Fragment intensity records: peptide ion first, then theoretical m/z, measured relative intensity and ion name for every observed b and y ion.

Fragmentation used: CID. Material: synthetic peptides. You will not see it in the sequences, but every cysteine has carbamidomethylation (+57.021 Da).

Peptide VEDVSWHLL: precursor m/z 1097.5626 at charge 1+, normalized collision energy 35
382.245 10 [y3]
568.324 5 [y4]
655.356 6 [y5]
716.325 3 [b6]
754.425 13 [y6]
853.384 54 [b7]
869.452 8 [y7]
966.468 100 [b8]

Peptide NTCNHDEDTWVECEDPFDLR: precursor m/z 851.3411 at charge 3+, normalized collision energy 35
288.203 23 [y2]
324.179 3 [y5²⁺]
371.632 1 [b6²⁺]
376.129 2 [b3]
381.693 2 [y6²⁺]
403.230 10 [y3]
490.171 2 [b4]
526.229 18 [y8²⁺]
544.191 4 [b9²⁺]
550.298 5 [y4]
590.751 17 [y9²⁺]
627.230 2 [b5]
637.231 35 [b10²⁺]
640.285 25 [y10²⁺]
647.351 100 [y5]
686.765 59 [b11²⁺]
733.324 19 [y11²⁺]
742.257 33 [b6]
751.286 55 [b12²⁺]
762.378 78 [y6]
783.848 10 [y12²⁺]
831.301 30 [b13²⁺]
841.362 4 [y13²⁺]
871.300 4 [b7]
891.421 39 [y7]
895.823 49 [b14²⁺]
905.883 3 [y14²⁺]
953.336 96 [b15²⁺]
963.397 1 [y15²⁺]
986.327 7 [b8]
1001.863 3 [b16²⁺]
1051.451 66 [y8]
1075.397 20 [b17²⁺]
1087.375 24 [b9]
1088.948 10 [y17²⁺]
1132.910 22 [b18²⁺]
1168.963 4 [y18²⁺]
1180.494 92 [y9]
1189.452 41 [b19²⁺]
1219.487 1 [y19²⁺]
1273.454 32 [b10]
1279.562 20 [y10]
1372.522 33 [b11]
1501.565 13 [b12]
1790.638 1 [b14]

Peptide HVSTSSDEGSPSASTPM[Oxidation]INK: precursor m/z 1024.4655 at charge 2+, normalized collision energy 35
374.240 4 [y3]
494.204 4 [b10²⁺]
512.246 10 [b5]
586.247 6 [b12²⁺]
618.328 43 [y5]
621.765 14 [b13²⁺]
667.816 2 [y13²⁺]
714.305 51 [b7]
715.805 8 [b15²⁺]
719.376 27 [y6]
725.330 2 [y14²⁺]
768.846 4 [y15²⁺]
806.408 35 [y7]
843.348 27 [b8]
862.886 4 [y17²⁺]
877.445 10 [y8]
894.391 63 [b18²⁺]
900.369 18 [b9]
906.402 2 [y18²⁺]
951.413 24 [b19²⁺]
955.936 6 [y19²⁺]
964.477 14 [y9]
987.401 67 [b10]
1061.530 100 [y10]
1084.454 6 [b11]
1148.562 18 [y11]
1171.486 14 [b12]
1205.583 27 [y12]
1242.523 22 [b13]
1329.555 24 [b14]
1334.626 49 [y13]
1430.603 55 [b15]
1449.653 10 [y14]
1536.685 12 [y15]
1623.717 6 [y16]
1724.764 20 [y17]
1787.775 10 [b18]
1811.796 39 [y18]
1901.818 4 [b19]

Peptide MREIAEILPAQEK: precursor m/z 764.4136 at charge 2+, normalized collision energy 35
276.155 4 [y2]
288.149 3 [b2]
343.198 1 [y6²⁺]
365.681 1 [b6²⁺]
399.740 2 [y7²⁺]
404.214 3 [y3]
417.191 2 [b3]
422.223 1 [b7²⁺]
464.261 1 [y8²⁺]
475.251 4 [y4]
530.276 2 [b4]
556.322 6 [y10²⁺]
572.304 63 [y5]
601.313 6 [b5]
620.843 2 [y11²⁺]
626.840 2 [b11²⁺]
685.388 17 [y6]
691.361 8 [b12²⁺]
730.355 17 [b6]
798.472 8 [y7]
843.439 21 [b7]
927.515 3 [y8]
956.523 100 [b8]
998.552 4 [y9]
1053.576 4 [b9]
1111.636 5 [y10]
1124.613 12 [b10]
1240.678 3 [y11]
1252.672 15 [b11]
1381.714 10 [b12]

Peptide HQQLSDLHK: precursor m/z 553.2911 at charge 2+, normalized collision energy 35
266.125 9 [b2]
284.172 1 [y2]
355.167 1 [b6²⁺]
397.256 13 [y3]
420.732 1 [y7²⁺]
480.238 16 [b8²⁺]
484.762 7 [y8²⁺]
507.267 7 [b4]
512.283 100 [y4]
594.299 1 [b5]
599.315 3 [y5]
709.326 24 [b6]
712.399 4 [y6]
822.410 14 [b7]
840.457 13 [y7]
959.469 6 [b8]
968.516 4 [y8]